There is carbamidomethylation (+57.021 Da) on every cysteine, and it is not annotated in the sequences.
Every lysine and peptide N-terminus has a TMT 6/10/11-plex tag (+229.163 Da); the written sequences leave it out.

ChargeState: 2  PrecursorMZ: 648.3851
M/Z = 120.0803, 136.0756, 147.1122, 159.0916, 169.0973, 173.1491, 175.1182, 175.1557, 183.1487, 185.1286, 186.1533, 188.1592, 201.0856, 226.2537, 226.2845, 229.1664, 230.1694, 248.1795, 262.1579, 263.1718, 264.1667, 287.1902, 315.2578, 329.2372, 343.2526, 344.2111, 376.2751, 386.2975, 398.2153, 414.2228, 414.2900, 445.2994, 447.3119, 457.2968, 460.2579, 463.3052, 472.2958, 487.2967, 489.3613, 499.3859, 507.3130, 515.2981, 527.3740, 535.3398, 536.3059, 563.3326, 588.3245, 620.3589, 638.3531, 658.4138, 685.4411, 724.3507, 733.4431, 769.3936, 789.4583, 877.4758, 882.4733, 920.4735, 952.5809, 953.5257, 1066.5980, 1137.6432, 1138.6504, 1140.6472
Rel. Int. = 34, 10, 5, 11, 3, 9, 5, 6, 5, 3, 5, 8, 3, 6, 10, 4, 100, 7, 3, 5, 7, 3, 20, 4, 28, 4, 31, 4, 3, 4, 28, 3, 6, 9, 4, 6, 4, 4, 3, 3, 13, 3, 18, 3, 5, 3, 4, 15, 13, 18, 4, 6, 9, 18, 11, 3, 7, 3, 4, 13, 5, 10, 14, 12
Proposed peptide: LAIMMMK [firm, 99%]
Modifications: only the fixed ones
Precursor error: -1.9 ppm
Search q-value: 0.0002
Species: Homo sapiens
Measured neutral mass: 1294.756 Da
Residues the ladder does not order: none
Interpreted peaks:
ion	m/z
cleaved tag	230.1694
a1	315.2578
b1	343.2526
y1	376.2751
a2	386.2975
b2	414.2900
y2	507.3130
b3	527.3740
y3	638.3531
b4	658.4138
y4	769.3936
b5	789.4583
y5	882.4733
y6	953.5257

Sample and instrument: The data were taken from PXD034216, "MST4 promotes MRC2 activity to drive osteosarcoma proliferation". Sample source (organism): Homo sapiens. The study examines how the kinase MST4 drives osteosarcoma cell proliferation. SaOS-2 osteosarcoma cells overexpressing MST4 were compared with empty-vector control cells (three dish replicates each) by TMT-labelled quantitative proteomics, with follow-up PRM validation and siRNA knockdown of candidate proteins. The sample: strain: SaOS-2; material: osteosarcoma cells; tmt mix: MST4 overexpression and empty vector control, three replicates each. The peptides come from proteins digested with trypsin. The measurements used Orbitrap Fusion as the mass spectrometer and HCD for fragmentation.